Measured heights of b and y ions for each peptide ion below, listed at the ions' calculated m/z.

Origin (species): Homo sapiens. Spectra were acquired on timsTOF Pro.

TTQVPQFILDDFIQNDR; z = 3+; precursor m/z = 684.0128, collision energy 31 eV
290.146 23 y2+
331.161 47 b3+
404.189 23 y3+
430.230 100 b4+
454.217 35 y7++
527.282 33 b5+
532.247 59 y4+
624.815 30 y10++
645.331 38 y5+
655.341 35 b6+
792.400 44 y6+
802.409 35 b7+
810.904 47 y13++
907.427 37 y7+
915.493 24 b8+
1022.454 51 y8+
1028.578 16 b9+
1135.538 31 y9+
1258.631 11 b11+

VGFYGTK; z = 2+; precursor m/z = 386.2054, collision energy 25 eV
305.182 73 y3+
467.229 71 b4+
468.245 58 y4+
615.314 59 y5+
672.335 100 y6+

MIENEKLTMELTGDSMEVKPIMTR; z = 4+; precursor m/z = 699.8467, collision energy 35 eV
276.167 49 y2+
374.174 32 b3+
407.207 47 y3+
487.279 62 y8++
552.799 46 y9++
617.260 29 b5+
617.344 100 y5+
653.828 21 y11++
682.339 77 y12++
717.354 70 b12++
745.439 14 y6+
789.405 63 y14++
844.507 27 y7+
959.487 27 b8+
969.970 45 y17++
973.550 41 y8+
1026.512 26 y18++
1195.586 26 b21++
1219.570 13 b10+
1306.649 69 y11+
1363.671 61 y12+

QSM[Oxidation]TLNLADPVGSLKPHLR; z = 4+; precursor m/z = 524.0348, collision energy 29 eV
288.203 41 y2+
363.133 66 b3+
425.262 23 y3+
425.767 50 y7++
454.277 32 y8++
464.181 80 b4+
503.811 100 y9++
522.315 51 y4+
552.338 44 y10++
577.265 38 b5+
609.851 48 y11++
645.370 48 y12++
650.410 78 y5+
691.308 12 b6+
701.912 40 y13++
763.494 54 y6+
804.392 30 b7+
850.526 21 y7+
907.547 28 y8+
1006.616 25 y9+
1103.668 5 y10+
1218.695 17 y11+

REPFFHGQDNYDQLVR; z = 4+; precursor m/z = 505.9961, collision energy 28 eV
274.187 42 y2+
383.204 27 b3+
387.271 41 y3+
407.703 55 b6++
436.214 54 b7++
500.243 31 b8++
515.330 100 y4+
530.272 33 b4+
557.757 67 b9++
614.778 53 b10++
630.357 71 y5+
677.341 41 b5+
696.310 5 b11++
753.823 33 b12++
793.420 34 y6+
814.399 30 b6+
817.853 43 b13++
868.413 31 y14++
871.421 21 b7+
1228.549 13 b10+

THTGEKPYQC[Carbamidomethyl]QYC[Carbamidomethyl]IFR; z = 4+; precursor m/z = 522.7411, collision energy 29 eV
239.114 58 b2+
322.187 46 y2+
340.162 38 b3+
397.183 25 b4+
435.271 85 y3+
443.716 63 y6++
523.731 40 y7++
526.226 44 b5+
595.302 100 y4+
601.767 45 b10++
654.321 5 b6+
665.796 41 b11++
747.328 33 b12++
758.365 43 y5+
886.424 22 y6+
914.437 5 b8+

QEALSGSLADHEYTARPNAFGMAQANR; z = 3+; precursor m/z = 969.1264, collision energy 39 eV
258.108 64 b2+
329.146 100 b3+
442.230 57 b4+
559.295 92 y5+
673.315 51 b7+
747.357 22 y7+
787.360 45 b15++
965.462 69 y9+
967.458 36 y17++
1060.490 16 y19++
1108.522 47 b21++
1160.548 69 y21++
1176.558 38 y11+
1189.059 63 y22++
1232.575 78 y23++

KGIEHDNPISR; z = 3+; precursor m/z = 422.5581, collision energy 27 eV
262.151 55 y2+
299.208 77 b3+
375.235 88 y3+
419.712 95 y7++
428.250 31 b4+
472.288 95 y4+
484.233 42 y8++
569.286 100 y10++
586.331 68 y5+
701.358 70 y6+
794.379 49 b7+
838.417 48 y7+
967.459 64 y8+